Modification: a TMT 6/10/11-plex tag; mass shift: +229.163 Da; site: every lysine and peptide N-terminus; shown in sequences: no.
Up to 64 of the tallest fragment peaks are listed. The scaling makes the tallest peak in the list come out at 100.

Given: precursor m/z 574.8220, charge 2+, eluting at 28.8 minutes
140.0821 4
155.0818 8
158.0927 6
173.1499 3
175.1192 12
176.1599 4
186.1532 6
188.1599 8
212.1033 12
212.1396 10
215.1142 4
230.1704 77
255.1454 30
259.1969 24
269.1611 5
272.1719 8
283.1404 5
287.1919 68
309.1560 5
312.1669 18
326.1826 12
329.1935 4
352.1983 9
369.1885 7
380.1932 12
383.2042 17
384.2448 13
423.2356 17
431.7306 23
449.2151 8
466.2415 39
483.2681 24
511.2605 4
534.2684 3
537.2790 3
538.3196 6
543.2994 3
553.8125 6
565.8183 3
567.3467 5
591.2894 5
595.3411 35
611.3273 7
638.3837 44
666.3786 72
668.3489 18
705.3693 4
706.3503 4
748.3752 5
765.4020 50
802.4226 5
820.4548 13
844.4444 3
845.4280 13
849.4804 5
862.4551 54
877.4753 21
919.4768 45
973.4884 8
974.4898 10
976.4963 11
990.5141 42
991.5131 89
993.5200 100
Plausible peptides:
  GPPGGAPGGPR [99%]
Mass error: -0.6 ppm; Intensity explained: 64%; Protein: Y-box protein (yps, O46173); Location: 220-230; Species: Drosophila melanogaster; Precursor neutral mass: 1147.629 Da; Residues the ladder does not order: P7-G8
Peak labels:
| m/z | ion |
|---|---|
| 230.1704 | tag ion |
| 666.3786 | b6 |
| 287.1919 | b1 |
| 862.4551 | y10 |
| 765.4020 | y9 |
| 638.3837 | a6 |
| 466.2415 | y5-17 |
| 595.3411 | b5 |
| 255.1454 | y2-17 |
| 483.2681 | y5 |
| 259.1969 | a1 |
| 431.7306 | y10^2 |
| 877.4753 | b9 |
| 668.3489 | y8 |
| 312.1669 | y3-17 |
| 383.2042 | y9^2 |
| 820.4548 | b8 |
| 384.2448 | b2 |
| 845.4280 | y10-17 |
| 175.1192 | y1 |
| 380.1932 | PPGGA internal |
| 212.1033 | PGG internal |
| 272.1719 | y2 |
| 155.0818 | PG internal |
| 611.3273 | y7 |
| 369.1885 | y4-17 |
| 538.3196 | b4 |
| 158.0927 | y1-17 |
| 849.4804 | a9 |
| 309.1560 | PPGG internal |
| 748.3752 | y9-17 |
| 283.1404 | PGGA internal |
| 567.3467 | a5 |
| 329.1935 | y3 |
| 537.2790 | y6-17 |
| 565.8183 | prec-18^2 |

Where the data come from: organism=Drosophila melanogaster. Conditions of this sample: run type: fraction series; strain: w1118; material: thorax (skeletal muscle), male; mixed conditions: age 1 week and 8 weeks; fraction: 9. Protease used: trypsin. Spectra were recorded on Orbitrap Fusion using HCD fragmentation.